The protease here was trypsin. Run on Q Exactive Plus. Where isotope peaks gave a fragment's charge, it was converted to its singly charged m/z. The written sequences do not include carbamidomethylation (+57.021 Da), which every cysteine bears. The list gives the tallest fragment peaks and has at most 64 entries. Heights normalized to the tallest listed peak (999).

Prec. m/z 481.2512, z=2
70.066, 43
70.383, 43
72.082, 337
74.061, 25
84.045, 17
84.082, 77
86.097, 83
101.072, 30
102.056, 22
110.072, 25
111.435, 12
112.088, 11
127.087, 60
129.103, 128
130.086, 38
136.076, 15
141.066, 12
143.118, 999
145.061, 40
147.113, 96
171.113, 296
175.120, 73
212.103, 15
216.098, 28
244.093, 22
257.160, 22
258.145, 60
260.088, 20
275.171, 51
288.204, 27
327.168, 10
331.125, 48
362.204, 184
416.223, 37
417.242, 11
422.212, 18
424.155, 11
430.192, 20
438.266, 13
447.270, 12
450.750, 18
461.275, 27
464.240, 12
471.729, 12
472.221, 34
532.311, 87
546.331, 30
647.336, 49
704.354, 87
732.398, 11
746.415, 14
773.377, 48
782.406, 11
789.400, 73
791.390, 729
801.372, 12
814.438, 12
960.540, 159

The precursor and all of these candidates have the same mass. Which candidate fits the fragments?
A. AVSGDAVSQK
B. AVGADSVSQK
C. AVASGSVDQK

It is A, AVSGDAVSQK.

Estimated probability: 99%
Matched peaks:
72.08  imm. V
84.05  imm. Q-NH3
84.08  imm. K-NH3
101.07  imm. Q
129.10  y1-H2O
130.09  y1-NH3
143.12  a2
145.06  internal SG
147.11  y1
171.11  b2
216.10  internal SQ
244.09  internal GDA
257.16  y2-H2O
258.15  b3
260.09  internal SGD
275.17  y2
331.13  internal SGDA
362.20  y3
430.19  b5
461.28  y4
532.31  y5
647.34  y6
704.35  y7
773.38  y8-H2O
791.39  y8